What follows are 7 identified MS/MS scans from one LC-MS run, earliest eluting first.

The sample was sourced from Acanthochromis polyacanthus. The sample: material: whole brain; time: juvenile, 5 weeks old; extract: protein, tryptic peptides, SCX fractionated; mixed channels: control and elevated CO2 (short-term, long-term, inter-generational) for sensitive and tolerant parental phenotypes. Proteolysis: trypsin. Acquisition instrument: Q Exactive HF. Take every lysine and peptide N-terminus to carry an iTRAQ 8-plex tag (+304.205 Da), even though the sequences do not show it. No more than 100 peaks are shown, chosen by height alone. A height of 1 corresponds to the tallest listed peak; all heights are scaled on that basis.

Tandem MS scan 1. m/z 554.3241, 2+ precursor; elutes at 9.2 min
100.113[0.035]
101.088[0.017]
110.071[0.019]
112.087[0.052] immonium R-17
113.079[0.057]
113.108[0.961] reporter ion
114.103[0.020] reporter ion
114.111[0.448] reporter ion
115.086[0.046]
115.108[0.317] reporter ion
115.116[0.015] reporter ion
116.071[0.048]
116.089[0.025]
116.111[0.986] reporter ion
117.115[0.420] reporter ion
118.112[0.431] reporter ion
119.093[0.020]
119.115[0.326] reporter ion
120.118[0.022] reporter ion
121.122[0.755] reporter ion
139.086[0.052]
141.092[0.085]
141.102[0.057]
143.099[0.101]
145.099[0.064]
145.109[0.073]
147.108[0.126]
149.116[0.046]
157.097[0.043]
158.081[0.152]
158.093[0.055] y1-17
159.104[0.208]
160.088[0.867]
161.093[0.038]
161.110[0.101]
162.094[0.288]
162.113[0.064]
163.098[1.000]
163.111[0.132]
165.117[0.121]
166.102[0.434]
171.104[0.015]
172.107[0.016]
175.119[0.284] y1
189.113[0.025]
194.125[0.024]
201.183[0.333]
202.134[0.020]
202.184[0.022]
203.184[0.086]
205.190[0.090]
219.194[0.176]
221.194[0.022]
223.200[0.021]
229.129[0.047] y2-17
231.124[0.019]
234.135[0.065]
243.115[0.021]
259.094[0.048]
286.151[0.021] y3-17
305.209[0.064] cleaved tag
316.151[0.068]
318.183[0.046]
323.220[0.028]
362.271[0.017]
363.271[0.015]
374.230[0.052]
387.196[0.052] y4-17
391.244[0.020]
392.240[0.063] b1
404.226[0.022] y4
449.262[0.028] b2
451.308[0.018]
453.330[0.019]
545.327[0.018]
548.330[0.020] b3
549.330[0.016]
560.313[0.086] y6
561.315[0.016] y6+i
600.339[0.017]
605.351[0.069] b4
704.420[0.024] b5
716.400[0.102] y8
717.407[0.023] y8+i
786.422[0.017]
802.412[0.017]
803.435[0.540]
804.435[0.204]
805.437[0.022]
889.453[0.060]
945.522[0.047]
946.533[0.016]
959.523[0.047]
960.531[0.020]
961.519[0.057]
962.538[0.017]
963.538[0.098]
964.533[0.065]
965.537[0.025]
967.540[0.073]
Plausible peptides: {"SGVGVTGAR": "highly likely"}
Modifications: only the fixed ones
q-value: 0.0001
Organism: Acanthochromis polyacanthus
Neutral mass: 1106.634 Da

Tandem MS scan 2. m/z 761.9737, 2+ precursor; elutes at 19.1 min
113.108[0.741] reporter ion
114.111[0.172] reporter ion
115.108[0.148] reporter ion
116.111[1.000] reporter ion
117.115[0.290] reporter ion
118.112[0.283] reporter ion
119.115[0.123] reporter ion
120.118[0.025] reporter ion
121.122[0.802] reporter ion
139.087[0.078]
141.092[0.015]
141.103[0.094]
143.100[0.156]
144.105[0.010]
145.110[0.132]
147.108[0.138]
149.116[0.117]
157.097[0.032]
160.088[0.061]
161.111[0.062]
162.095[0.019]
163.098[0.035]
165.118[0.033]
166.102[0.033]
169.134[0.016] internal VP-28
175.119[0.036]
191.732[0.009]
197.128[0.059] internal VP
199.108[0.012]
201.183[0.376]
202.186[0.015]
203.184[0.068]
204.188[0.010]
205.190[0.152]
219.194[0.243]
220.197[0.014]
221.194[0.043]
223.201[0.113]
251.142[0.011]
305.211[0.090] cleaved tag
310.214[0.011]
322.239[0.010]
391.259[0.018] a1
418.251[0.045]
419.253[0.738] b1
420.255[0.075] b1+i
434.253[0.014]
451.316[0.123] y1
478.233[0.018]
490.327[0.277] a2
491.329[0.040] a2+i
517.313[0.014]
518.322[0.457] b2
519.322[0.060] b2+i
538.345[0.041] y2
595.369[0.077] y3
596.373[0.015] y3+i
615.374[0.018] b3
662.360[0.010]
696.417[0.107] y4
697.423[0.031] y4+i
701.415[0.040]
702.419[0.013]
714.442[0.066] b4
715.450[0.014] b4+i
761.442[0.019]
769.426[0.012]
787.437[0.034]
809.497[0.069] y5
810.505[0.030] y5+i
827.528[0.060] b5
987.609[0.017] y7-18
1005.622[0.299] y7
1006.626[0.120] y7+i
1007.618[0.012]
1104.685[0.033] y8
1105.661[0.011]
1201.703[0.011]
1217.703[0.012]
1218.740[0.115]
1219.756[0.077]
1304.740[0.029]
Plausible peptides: {"NVPVITGSK": "almost certain"}
Modifications: only the fixed ones
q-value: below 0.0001
Neutral mass: 1521.933 Da

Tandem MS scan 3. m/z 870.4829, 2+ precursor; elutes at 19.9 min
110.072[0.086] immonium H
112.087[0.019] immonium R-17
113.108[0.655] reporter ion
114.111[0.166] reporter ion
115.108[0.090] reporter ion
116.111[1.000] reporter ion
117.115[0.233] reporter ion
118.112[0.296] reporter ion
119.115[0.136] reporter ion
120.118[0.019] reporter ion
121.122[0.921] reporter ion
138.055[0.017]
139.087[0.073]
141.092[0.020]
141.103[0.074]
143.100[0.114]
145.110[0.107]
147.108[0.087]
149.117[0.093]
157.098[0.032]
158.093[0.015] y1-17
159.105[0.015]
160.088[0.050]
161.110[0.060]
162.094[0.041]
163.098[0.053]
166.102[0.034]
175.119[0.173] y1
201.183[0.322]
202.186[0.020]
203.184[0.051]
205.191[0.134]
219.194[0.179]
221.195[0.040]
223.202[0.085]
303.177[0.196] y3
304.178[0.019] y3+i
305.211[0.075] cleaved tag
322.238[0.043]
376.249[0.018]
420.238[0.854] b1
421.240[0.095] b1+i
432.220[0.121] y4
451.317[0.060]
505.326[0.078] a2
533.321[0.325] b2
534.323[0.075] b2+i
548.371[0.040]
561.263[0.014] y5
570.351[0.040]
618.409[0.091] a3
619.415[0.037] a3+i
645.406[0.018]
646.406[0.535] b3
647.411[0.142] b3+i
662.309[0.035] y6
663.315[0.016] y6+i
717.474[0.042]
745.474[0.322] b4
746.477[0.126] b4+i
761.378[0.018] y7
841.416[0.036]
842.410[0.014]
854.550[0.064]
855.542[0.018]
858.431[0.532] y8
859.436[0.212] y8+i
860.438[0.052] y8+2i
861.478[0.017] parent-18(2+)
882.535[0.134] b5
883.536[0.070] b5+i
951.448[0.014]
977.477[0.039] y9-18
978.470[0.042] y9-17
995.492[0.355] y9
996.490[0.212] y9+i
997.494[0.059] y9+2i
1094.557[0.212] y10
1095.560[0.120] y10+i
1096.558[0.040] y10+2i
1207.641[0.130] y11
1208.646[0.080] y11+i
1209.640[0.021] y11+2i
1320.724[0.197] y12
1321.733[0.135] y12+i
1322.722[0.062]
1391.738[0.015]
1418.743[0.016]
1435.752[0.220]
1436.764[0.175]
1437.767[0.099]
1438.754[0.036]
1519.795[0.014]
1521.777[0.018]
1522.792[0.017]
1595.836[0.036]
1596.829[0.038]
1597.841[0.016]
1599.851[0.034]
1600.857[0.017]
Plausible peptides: {"DLLVHPVTEEGAR": "almost certain"}
Modifications: only the fixed ones
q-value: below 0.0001
Neutral mass: 1738.951 Da

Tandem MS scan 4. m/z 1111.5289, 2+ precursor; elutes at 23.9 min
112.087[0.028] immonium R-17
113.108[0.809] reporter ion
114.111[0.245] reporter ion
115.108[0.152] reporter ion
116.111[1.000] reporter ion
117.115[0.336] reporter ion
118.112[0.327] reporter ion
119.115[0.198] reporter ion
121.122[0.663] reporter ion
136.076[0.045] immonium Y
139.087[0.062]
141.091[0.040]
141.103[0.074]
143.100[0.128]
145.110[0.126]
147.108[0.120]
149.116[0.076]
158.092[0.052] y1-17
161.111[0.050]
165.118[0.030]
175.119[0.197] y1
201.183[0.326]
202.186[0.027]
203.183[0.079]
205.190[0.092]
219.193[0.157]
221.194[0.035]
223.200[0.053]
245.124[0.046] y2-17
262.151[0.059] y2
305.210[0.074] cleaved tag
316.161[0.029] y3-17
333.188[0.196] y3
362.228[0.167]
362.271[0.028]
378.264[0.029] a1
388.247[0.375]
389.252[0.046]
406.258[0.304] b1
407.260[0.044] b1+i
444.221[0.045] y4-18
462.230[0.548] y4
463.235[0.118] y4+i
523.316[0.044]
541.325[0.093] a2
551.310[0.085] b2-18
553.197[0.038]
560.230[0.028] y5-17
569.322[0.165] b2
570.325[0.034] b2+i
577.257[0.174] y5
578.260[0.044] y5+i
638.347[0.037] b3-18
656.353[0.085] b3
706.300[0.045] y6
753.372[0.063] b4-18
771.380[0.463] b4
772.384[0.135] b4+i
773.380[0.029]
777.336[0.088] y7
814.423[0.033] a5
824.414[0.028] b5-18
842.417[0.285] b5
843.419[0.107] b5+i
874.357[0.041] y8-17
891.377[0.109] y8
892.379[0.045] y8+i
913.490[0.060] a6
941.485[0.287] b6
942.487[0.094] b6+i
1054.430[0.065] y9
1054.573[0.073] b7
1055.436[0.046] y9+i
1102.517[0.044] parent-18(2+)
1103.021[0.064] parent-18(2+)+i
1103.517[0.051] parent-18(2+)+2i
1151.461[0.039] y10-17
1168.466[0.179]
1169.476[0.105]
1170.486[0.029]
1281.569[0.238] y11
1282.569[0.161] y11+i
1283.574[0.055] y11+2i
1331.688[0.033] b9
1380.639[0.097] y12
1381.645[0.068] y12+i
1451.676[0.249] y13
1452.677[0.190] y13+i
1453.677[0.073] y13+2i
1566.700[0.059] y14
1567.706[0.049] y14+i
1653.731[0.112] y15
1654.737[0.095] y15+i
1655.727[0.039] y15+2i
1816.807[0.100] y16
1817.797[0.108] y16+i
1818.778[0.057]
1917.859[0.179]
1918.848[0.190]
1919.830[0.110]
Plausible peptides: {"TYSDAVLNYNAEDEASR": "almost certain"}
Modifications: only the fixed ones
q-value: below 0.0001
Organism: Acanthochromis polyacanthus
Neutral mass: 2221.043 Da

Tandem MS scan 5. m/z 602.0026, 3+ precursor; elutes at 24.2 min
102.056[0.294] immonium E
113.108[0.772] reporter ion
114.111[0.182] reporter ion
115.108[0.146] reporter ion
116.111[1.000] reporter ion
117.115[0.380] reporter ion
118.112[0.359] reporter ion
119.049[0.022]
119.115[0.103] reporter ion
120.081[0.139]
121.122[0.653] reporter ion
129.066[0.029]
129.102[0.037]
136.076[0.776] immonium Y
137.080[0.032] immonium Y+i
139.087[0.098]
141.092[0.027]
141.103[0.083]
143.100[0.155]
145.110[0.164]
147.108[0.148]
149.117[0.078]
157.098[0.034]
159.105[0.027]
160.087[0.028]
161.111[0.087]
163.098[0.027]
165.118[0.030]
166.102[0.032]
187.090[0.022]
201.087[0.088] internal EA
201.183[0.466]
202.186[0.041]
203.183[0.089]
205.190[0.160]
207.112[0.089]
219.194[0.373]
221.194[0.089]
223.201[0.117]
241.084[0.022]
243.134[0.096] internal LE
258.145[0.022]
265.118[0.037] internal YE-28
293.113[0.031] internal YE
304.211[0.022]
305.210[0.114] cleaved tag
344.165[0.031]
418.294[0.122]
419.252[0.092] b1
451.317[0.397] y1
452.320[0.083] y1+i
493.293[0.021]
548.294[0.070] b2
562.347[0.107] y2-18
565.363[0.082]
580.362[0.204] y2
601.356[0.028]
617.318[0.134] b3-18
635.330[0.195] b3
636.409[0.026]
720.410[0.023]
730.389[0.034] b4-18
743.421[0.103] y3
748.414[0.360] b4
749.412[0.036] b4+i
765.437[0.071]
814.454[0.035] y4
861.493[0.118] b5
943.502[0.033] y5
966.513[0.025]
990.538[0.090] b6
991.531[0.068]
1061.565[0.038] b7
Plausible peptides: {"NESLLEAYEK": "almost certain"}
Modifications: only the fixed ones
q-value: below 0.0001
Neutral mass: 1802.986 Da

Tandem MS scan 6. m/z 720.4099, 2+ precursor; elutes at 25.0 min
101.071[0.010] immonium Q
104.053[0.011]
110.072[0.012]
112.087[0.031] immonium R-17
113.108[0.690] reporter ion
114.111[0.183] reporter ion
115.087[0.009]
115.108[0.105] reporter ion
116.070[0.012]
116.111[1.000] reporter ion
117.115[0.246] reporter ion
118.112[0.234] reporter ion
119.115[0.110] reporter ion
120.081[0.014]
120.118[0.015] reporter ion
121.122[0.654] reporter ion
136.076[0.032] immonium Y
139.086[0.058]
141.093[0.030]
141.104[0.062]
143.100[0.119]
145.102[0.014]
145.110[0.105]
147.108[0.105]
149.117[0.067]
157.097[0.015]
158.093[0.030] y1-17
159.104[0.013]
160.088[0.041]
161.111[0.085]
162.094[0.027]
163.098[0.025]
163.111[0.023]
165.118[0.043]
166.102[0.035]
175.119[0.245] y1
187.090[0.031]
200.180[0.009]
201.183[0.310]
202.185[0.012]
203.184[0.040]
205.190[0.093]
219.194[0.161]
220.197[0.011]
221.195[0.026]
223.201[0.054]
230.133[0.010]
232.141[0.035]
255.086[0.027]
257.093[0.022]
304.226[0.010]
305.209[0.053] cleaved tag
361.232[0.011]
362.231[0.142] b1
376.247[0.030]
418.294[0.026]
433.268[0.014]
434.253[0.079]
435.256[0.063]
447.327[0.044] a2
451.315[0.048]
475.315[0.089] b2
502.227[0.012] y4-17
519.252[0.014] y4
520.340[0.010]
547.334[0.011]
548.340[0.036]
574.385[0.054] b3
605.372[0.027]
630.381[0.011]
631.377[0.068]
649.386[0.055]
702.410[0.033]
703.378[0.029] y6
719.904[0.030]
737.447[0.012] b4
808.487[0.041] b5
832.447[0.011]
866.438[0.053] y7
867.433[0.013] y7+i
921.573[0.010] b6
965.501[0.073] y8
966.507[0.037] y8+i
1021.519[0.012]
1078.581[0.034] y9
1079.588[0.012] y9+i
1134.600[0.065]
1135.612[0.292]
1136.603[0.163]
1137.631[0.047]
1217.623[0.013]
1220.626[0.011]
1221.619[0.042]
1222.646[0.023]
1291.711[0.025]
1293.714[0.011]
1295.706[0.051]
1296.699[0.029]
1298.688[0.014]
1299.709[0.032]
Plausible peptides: {"GIVYAISQER": "almost certain"}
Modifications: only the fixed ones
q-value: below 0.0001
Neutral mass: 1438.805 Da

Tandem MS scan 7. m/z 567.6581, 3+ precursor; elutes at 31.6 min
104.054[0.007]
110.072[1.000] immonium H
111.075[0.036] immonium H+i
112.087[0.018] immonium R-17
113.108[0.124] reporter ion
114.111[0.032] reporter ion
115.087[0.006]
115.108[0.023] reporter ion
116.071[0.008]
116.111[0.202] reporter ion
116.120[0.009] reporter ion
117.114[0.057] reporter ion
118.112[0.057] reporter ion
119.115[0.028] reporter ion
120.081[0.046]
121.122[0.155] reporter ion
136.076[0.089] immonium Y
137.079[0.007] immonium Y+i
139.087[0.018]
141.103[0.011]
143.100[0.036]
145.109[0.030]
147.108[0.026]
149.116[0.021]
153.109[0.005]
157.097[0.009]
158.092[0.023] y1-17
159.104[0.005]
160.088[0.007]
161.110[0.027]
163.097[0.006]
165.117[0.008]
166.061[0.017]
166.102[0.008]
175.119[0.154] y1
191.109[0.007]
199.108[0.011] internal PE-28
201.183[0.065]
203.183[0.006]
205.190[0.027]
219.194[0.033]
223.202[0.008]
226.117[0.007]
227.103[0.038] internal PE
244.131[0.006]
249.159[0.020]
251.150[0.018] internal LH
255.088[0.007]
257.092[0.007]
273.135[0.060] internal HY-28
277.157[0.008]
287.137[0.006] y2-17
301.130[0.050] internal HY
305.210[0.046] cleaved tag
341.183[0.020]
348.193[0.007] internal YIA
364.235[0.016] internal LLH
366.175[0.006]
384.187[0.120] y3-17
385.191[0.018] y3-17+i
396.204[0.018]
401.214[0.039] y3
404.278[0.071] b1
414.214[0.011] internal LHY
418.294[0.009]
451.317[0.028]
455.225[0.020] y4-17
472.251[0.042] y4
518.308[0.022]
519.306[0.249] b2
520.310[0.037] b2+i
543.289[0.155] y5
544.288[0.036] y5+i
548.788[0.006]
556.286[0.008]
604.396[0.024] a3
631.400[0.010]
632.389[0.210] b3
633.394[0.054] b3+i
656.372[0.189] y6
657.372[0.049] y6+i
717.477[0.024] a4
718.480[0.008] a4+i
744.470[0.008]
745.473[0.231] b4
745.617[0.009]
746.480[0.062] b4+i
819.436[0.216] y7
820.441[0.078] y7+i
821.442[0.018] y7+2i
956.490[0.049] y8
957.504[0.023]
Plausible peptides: {"VDLLHYIAAPER": "almost certain"}
Modifications: only the fixed ones
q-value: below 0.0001
Neutral mass: 1699.952 Da